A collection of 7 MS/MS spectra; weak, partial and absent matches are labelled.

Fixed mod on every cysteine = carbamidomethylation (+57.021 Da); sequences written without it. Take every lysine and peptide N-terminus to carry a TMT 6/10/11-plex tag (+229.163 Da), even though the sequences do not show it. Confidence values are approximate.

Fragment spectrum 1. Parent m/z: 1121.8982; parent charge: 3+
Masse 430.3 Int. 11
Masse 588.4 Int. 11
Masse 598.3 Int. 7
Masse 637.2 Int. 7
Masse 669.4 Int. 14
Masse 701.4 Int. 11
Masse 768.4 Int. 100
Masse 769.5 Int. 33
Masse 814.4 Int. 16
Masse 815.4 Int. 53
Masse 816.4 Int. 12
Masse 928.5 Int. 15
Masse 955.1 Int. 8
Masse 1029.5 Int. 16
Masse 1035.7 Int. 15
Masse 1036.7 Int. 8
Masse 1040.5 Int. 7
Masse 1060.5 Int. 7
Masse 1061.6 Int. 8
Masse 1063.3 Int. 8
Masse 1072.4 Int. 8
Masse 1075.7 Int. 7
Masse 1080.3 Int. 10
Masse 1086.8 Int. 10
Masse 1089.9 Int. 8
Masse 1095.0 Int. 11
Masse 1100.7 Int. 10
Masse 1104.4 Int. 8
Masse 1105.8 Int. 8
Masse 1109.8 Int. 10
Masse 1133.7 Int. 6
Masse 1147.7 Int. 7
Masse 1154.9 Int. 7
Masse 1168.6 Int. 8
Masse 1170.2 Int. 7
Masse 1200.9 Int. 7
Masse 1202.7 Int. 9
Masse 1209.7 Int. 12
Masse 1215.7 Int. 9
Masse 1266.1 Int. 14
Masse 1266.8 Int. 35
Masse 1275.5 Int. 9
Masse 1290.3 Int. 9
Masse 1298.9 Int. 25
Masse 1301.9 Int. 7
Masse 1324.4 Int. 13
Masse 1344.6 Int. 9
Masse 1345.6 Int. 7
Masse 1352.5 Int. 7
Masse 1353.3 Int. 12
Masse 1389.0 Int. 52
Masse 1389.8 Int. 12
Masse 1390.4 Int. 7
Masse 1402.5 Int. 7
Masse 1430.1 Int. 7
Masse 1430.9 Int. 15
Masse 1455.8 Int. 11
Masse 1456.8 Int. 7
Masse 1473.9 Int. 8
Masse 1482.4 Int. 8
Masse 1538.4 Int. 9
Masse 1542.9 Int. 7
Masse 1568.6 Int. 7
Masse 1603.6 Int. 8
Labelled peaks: y5+ (588.4); y6+ +L (701.4); y7+ +N (815.4); y8+ +L (928.5); y9+ +T (1029.5); y10+ +A (1100.7); y11+ +D (1215.7); y12+ +E (1344.6); y18++ (955.1); y24++ (1298.9); b2+ +TV (430.3); b4+ +PA (598.3); b5+ +A (669.4); b6+ +V (768.4); b9+ +PGI (1035.7); b12+ +CFL (1455.8); b13+ +S (1542.9); b23++ (1275.5); b25++ +NL (1389.0); b28++ +N[+0.9840]AI (1538.4); b22-H2O++ (1209.7); b23-H2O++ (1266.1); b6+ iso1 (769.5); y7+ iso1 (816.4); b9+ iso1 (1036.7); y12+ iso1 (1345.6); b12+ iso1 (1456.8)
Top hit: TVPAAVPGICFLSGGM[+15.9949]SEEDATLNLN[+0.9840]AINR
Confidence: about even
Alternative assignments: TVPAAVPGICFLSGGM[+15.9949]SEEDATLNLNAIN[+0.9840]R (about even)
These differ only in where the modification sits.
Protein: Fructose-bisphosphate aldolase (Aldob, F7FHU2); Protein positions: 291-320

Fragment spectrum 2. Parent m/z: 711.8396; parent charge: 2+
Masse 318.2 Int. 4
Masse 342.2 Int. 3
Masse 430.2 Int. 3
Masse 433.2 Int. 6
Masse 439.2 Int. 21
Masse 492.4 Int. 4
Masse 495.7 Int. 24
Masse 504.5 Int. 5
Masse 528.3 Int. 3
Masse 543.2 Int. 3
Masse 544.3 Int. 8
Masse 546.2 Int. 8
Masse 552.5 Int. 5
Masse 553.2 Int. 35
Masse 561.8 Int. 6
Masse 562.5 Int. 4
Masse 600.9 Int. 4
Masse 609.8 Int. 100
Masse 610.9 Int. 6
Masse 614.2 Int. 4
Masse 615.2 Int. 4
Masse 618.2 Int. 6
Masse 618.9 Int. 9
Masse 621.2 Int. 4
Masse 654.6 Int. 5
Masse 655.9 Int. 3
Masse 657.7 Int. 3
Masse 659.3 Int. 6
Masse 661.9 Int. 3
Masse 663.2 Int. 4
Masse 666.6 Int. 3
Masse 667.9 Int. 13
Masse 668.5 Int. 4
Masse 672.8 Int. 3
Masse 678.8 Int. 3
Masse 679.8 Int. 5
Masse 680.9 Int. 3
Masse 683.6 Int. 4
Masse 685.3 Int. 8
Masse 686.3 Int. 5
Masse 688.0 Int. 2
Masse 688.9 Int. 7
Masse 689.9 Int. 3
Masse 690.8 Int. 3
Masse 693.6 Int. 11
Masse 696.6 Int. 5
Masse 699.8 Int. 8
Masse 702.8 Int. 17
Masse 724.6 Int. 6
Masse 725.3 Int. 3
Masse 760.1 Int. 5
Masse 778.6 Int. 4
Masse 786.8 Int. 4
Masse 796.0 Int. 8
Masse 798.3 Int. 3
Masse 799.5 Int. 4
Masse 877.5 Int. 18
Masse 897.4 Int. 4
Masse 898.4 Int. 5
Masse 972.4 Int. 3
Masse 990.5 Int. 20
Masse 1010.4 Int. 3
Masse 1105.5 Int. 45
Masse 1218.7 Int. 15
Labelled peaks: y2+ +LW (318.2); y3+ +D (433.2); y4+ +L (546.2); b4+ (663.2); b6+ +DV (877.5); b7+ +L (990.5); b8+ +D (1105.5); b9+ +L (1218.7); y4-H2O+ (528.3); b3-H2O+ (544.3); b7-H2O+ (972.4); p-H2O++ (702.8)
Top hit: DCGTDVLDLW
Confidence: almost certain
Modified residues: only the fixed ones; Share of listed intensity explained: 27%; Protein: Isoamyl acetate-hydrolyzing esterase 1 homolog (Iah1, Q711G3); Protein positions: 172-181

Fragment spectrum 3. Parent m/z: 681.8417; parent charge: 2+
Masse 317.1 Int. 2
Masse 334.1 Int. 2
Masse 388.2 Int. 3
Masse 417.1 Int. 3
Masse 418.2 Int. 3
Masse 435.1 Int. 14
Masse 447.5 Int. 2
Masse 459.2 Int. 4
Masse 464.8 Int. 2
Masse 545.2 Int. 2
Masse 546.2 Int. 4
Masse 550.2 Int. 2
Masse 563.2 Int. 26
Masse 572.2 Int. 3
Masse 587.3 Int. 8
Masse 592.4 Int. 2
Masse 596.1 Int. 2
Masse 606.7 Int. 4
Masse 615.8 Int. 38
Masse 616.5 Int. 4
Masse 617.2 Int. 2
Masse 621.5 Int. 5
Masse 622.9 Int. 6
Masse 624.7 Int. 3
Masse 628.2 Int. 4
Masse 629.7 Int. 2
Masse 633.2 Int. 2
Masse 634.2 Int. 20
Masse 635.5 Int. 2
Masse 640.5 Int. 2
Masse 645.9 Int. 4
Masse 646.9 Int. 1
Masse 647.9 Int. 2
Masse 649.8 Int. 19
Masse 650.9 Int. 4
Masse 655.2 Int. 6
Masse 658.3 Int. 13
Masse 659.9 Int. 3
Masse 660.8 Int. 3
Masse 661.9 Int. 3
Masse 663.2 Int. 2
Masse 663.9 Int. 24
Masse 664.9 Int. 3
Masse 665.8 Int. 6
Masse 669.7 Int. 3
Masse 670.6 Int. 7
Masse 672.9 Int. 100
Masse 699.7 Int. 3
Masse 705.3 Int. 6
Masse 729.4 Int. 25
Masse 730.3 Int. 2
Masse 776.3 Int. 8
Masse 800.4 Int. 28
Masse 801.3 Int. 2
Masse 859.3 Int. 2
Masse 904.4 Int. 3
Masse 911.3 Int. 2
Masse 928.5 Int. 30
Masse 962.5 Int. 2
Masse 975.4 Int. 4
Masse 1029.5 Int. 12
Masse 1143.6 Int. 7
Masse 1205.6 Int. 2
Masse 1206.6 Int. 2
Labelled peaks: y3+ +NSN (334.1); y4+ +T (435.1); y5+ +Q (563.2); y6+ +A (634.2); y7+ +A (705.3); y8+ +A (776.3); y9+ +Q (904.4); y10+ +A (975.4); b2+ +SA (388.2); b3+ +A (459.2); b4+ +Q (587.3); b5+ +A (658.3); b6+ +A (729.4); b7+ +A (800.4); b8+ +Q (928.5); b9+ +T (1029.5); b10+ +N (1143.6); y4-H2O+ (417.1); y4-NH3+ (418.2); y5-H2O+ (545.2); y5-NH3+ (546.2); p-H2O++ (672.9); b6+ iso1 (730.3); b7+ iso1 (801.3)
Top hit: SAAQAAAQTNSN
Confidence: almost certain
Modified residues: only the fixed ones; Share of listed intensity explained: 63%; Protein: SERPINE1 mRNA-binding protein 1 (Serbp1, Q6AXS5); Protein positions: 53-64

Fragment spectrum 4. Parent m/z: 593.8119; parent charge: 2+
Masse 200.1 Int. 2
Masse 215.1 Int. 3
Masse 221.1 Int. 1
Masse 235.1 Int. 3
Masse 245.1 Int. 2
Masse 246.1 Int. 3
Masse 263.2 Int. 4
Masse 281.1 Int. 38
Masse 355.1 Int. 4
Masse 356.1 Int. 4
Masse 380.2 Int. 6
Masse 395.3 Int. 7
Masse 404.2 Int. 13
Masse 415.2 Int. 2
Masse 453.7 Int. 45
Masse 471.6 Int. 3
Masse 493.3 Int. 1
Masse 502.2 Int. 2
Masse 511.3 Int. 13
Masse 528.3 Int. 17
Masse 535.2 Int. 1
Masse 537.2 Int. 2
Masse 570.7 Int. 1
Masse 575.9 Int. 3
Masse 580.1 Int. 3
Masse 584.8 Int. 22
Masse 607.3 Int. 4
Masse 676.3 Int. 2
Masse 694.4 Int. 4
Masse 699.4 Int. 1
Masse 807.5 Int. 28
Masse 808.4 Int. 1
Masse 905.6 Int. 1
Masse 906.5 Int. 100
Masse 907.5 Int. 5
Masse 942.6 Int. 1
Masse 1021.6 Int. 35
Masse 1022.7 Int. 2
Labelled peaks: y2+ +DF (281.1); y3+ +V (380.2); b3+ +TFE (607.3); b4+ +S (694.4); b5+ +L (807.5); b6+ +V (906.5); b7+ +D (1021.6); y2-H2O+ (263.2); b4-H2O+ (676.3); p-H2O++ (584.8); b5+ iso1 (808.4); b6+ iso1 (907.5); b7+ iso1 (1022.7)
Top hit: TFESLVDF
Confidence: almost certain
Modified residues: only the fixed ones; Share of listed intensity explained: 64%

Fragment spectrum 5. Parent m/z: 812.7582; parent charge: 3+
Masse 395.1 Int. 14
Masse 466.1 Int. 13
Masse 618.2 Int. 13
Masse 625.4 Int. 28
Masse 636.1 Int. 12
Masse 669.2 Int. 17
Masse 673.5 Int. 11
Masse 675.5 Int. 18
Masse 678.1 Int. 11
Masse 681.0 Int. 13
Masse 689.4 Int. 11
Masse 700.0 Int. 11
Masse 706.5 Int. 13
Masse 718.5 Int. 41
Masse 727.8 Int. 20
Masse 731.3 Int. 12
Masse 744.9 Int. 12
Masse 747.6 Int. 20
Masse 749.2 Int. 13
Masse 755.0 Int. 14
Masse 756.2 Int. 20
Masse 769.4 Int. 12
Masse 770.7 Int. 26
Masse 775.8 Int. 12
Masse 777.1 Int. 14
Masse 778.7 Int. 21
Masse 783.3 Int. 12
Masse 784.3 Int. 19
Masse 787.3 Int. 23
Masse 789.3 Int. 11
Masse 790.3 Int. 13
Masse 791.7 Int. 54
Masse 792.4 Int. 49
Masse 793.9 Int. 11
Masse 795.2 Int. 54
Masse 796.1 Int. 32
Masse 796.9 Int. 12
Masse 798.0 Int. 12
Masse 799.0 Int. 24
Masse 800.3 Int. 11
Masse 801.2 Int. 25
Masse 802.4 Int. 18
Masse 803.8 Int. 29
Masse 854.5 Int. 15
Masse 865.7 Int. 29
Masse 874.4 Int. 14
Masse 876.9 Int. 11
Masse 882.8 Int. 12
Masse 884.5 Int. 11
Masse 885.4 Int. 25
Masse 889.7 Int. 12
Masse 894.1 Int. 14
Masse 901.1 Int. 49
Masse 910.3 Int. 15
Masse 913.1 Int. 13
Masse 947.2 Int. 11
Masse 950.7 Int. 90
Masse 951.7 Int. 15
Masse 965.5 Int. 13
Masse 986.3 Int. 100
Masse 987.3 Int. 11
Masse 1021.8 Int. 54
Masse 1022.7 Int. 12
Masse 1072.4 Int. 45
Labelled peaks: y3+ +TDC (395.1); y4+ +A (466.1); y6+ +VA (636.1); y8+ +FA (854.5); b4+ (675.5); b6+ +PL (885.4); b11++ (678.1); b13++ +VE (791.7); b14++ +F (865.7); b15++ +A (901.1); b16++ +V (950.7); b17++ +A (986.3); b18++ +A (1021.8); b19++ +T (1072.4); y6-H2O+ (618.2); b12-H2O++ (718.5)
Top hit: AQFVPLPVSVSVEFAVAATDC
Confidence: highly likely
Modified residues: only the fixed ones; Share of listed intensity explained: 42%; Protein: Alpha-2-HS-glycoprotein (AHSG, P12763); Protein positions: 188-208

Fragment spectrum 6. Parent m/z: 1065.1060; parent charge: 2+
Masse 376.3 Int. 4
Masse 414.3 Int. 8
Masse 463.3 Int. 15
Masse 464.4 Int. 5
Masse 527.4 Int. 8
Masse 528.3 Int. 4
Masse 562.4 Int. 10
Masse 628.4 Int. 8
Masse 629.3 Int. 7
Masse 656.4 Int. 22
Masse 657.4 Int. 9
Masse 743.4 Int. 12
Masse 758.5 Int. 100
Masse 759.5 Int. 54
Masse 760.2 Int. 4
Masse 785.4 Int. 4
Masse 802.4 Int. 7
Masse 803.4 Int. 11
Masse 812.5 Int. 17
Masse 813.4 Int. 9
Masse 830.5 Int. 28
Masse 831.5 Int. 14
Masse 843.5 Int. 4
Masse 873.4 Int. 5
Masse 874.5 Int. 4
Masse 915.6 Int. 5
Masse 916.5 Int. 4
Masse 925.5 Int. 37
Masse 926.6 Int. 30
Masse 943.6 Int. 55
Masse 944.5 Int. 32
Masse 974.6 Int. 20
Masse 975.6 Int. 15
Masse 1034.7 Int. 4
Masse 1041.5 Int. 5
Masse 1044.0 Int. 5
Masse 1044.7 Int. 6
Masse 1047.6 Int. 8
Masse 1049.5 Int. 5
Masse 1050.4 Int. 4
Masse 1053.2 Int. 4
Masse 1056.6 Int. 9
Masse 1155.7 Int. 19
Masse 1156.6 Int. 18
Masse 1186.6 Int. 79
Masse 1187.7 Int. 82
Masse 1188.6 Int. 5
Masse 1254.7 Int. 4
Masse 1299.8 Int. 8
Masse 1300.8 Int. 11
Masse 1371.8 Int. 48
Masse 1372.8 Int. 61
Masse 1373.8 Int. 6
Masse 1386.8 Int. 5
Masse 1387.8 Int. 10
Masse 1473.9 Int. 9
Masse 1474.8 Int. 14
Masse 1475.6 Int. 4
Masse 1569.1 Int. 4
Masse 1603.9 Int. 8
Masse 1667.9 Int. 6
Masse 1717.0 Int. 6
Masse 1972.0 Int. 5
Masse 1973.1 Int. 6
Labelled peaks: y1+ +K (376.3); y2+ +S (463.3); y3+ +V (562.4); y5+ +PV (758.5); y6+ +D (873.4); y7+ +T (974.6); y9+ +PD (1186.6); y10+ +L (1299.8); y11+ +S (1386.8); y12+ +S (1473.9); b2+ +AL (414.3); b3+ +L (527.4); b4+ +E (656.4); b5+ +S (743.4); b6+ +S (830.5); b7+ +L (943.6); b9+ +PD (1155.7); b11+ +TD (1371.8); b6-H2O+ (812.5); b7-H2O+ (925.5); a4+ (628.4); a7+ (915.6); y2+ iso1 (464.4); b3+ iso1 (528.3); b4+ iso1 (657.4); y5+ iso1 (759.5); b6-H2O+ iso1 (813.4); b6+ iso1 (831.5); b7+ iso1 (944.5); y7+ iso1 (975.6)
Top hit: ALLESSLPDTDPVVSK
Confidence: almost certain
Modified residues: only the fixed ones; Share of listed intensity explained: 64%

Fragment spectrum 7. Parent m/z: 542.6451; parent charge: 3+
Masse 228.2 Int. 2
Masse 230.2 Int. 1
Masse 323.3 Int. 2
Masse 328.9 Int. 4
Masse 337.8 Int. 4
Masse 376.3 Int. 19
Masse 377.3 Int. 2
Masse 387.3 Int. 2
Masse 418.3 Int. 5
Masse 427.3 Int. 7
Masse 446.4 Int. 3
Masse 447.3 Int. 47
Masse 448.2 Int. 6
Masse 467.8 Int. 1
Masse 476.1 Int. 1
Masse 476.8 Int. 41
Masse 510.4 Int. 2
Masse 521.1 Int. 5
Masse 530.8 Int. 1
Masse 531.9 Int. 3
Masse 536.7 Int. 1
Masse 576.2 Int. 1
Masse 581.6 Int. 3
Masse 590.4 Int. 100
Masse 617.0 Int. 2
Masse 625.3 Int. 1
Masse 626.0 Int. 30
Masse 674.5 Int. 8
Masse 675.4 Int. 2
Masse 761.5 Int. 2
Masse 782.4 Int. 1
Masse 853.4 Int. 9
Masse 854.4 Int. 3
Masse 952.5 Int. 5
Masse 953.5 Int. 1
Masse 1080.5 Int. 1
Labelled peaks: y1+ +K (376.3); y2+ +A (447.3); y4+ +QV (674.5); y4++ (337.8); y5++ +V (387.3); b2+ +ST (418.3); b6+ (782.4); b7+ +A (853.4); b7++ (427.3); b8+ +V (952.5); b8++ (476.8); b9+ +Q (1080.5); b10++ +V (590.4); b11++ +A (626.0); b9-H2O++ (531.9); y1+ iso1 (377.3); y2+ iso1 (448.2); y4+ iso1 (675.4); b7+ iso1 (854.4); b8+ iso1 (953.5)
Top hit: STGYGSAVQVAK
Confidence: almost certain
Modified residues: only the fixed ones; Share of listed intensity explained: 90%

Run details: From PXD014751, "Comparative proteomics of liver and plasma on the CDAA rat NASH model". The origin of the sample is Rattus norvegicus. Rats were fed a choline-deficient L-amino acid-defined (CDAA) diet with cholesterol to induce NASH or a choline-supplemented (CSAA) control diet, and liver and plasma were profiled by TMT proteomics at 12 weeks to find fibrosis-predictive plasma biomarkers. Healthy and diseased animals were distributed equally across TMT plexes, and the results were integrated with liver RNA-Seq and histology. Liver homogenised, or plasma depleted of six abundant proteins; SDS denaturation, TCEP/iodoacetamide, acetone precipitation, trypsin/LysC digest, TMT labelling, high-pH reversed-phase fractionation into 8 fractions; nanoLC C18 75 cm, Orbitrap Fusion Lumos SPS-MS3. Experimental condition: strain: Han Wistar (RjHan:WI); time: 12 weeks on diet; diet: CDAA and CSAA animals mixed in one TMT plex. The sample was digested using trypsin. The instrument in this experiment was Orbitrap Fusion Lumos; ions were fragmented by CID. MS2 resolution: low (0.5 m/z tolerance).